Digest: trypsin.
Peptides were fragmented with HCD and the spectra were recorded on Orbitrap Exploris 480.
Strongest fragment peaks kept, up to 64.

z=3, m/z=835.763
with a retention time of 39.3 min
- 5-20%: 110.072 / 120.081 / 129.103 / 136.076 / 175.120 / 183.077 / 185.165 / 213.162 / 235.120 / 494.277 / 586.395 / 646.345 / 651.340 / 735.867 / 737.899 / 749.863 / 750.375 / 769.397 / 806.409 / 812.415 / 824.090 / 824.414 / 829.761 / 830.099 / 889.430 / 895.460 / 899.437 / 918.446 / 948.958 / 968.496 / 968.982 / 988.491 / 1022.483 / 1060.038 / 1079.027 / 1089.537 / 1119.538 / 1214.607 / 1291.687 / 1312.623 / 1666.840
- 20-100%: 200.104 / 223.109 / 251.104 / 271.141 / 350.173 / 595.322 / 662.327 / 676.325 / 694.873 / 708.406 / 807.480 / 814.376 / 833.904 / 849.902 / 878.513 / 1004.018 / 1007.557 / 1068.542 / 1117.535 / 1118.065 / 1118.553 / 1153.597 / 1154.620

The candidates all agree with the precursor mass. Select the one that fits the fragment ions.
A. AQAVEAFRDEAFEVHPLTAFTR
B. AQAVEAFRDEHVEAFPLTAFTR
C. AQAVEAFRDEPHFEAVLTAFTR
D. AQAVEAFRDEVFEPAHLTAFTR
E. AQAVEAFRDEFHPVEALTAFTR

Answer: C (AQAVEAFRDEPHFEAVLTAFTR). Matched b and y fragment ions: 15 for A, 15 for B, 25 for C, 15 for D and 17 for E.

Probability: 99%
What each peak is: 175.120 = y1 +R, 494.277 = y4 +AFT, 595.322 = y5 +T, 708.406 = y6 +L, 807.480 = y7 +V, 878.513 = y8 +A, 1007.557 = y9 +E, 1154.620 = y10 +F, 1291.687 = y11 +H, 646.345 = y11^2, 694.873 = y12^2 +P, 968.496 = y16^2, 1004.018 = y17^2 +A, 1068.542 = y18^2 +E, 1118.065 = y19^2 +V, 1153.597 = y20^2 +A, 769.397 = y20^3, 200.104 = b2 +AQ, 271.141 = b3 +A, 988.491 = b9, 1117.535 = b10 +E, 676.325 = b12^2 +PH, 749.863 = b13^2 +F, 814.376 = b14^2 +E, 849.902 = b15^2 +A, 899.437 = b16^2 +V, 183.077 = b2-NH3, 1089.537 = a10, 829.761 = precursor-H2O^3, 185.165 = internal VL-CO, 213.162 = internal VL, 235.120 = internal PH, 110.072 = imm. H, 120.081 = imm. F, 830.099 = precursor-H2O^3+i